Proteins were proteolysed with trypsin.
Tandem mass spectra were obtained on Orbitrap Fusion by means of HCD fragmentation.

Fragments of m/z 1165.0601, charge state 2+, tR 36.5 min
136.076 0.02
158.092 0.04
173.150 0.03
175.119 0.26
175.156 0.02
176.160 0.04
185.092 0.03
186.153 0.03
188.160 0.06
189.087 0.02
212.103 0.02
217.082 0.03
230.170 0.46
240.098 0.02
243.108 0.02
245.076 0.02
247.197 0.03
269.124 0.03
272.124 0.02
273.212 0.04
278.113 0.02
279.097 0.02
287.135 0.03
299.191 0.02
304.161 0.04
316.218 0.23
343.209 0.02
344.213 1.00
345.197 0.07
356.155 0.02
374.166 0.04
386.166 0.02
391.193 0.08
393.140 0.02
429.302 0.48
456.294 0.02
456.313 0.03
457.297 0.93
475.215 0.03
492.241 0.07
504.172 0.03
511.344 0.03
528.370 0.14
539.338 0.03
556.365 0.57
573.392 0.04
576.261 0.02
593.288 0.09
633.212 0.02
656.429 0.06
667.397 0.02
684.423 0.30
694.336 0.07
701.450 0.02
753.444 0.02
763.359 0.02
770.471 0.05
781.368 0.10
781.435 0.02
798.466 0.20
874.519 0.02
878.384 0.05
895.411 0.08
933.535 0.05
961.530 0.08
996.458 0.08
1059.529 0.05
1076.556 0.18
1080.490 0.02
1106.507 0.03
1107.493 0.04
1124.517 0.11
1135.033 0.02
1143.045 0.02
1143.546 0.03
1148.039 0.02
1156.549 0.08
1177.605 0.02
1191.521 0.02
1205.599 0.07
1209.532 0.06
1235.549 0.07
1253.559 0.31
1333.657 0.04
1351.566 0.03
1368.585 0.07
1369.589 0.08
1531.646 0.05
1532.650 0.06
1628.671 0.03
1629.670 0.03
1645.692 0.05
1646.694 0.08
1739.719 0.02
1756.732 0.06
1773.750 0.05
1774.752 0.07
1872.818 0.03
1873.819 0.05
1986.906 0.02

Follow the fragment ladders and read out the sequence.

The uncharged mass of the precursor at m/z 1165.0601 (2+) is 2328.106 Da.

In the y series, reading runs from the C-terminus and begins at water plus a proton (19.018):
y1 175.119: +156.101 = R
y2 304.161: +129.042 = E
y3 391.193: +87.032 = S
y4 492.241: +101.048 = T
y5 593.288: +101.047 = T
y6 694.336: +101.048 = T
y7 781.368: +87.032 = S
y8 895.411: +114.043 = N
y9 996.458: +101.047 = T
y10 1124.517: +128.059 = Q
y11 1253.559: +129.042 = E
y12 1368.585: +115.026 = D
y13 1531.646: +163.061 = Y
y14 1645.692: +114.046 = N
y15 1773.750: +128.058 = Q
y16 1872.818: +99.068 = V
Final y -> MH+: 456.29 = possibly A + R, or L/I + N, or Q + V, after taking off the terminal +229.16

We read the b series from the N-terminus, starting from a proton (1.007):
b1 344.213: +343.206 = N with the terminal +229.16
b2 457.297: +113.084 = L/I
b3 556.365: +99.068 = V
b4 684.423: +128.058 = Q
b5 798.466: +114.043 = N
b6 961.530: +163.064 = Y
b7 1076.556: +115.026 = D
b8 1205.599: +129.043 = E
b9 1333.657: +128.058 = Q

The peptide comes out as (tmt)-NLVQNYDEQTNSTTTSER, calculated mass 2328.103 Da. Caveat: nothing in these steps tells L from I.

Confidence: confident
Ions assigned: imm(Y) at 136.076 | y1-17 at 158.092 | y1 at 175.119 | int. ST at 189.087 | int. SE at 217.082 | tag ion at 230.170 | int. QN at 243.108 | int. DE at 245.076 | int. NY at 278.113 | int. YD at 279.097 | y2-17 at 287.135 | y2 at 304.161 | a1 at 316.218 | b1 at 344.213 | y3-17 at 374.166 | y3 at 391.193 | int. NYD at 393.140 | a2 at 429.302 | b2 at 457.297 | y4-17 at 475.215 | y4 at 492.241 | a3 at 528.370 | b3-17 at 539.338 | b3 at 556.365 | y5-17 at 576.261 | y5 at 593.288 | a4 at 656.429 | b4-17 at 667.397 | b4 at 684.423 | y6 at 694.336 | y7-18 at 763.359 | a5 at 770.471 | y7 at 781.368 | b5-17 at 781.435 | b5 at 798.466 | y8-17 at 878.384 | y8 at 895.411 | a6 at 933.535 | b6 at 961.530 | y9 at 996.458 | b7-17 at 1059.529 | b7 at 1076.556 | y10-18 at 1106.507 | y10-17 at 1107.493 | y10 at 1124.517 | parent-17^2 at 1156.549 | a8 at 1177.605 | b8 at 1205.599 | y11-18 at 1235.549 | y11 at 1253.559 | b9 at 1333.657 | y12-17 at 1351.566 | y12 at 1368.585 | y12 M+1 at 1369.589 | y13 at 1531.646 | y13 M+1 at 1532.650 | y14-17 at 1628.671 | y14-17 M+1 at 1629.670 | y14 at 1645.692 | y14 M+1 at 1646.694 | y15-17 at 1756.732 | y15 at 1773.750 | y15 M+1 at 1774.752 | y16 at 1872.818 | y16 M+1 at 1873.819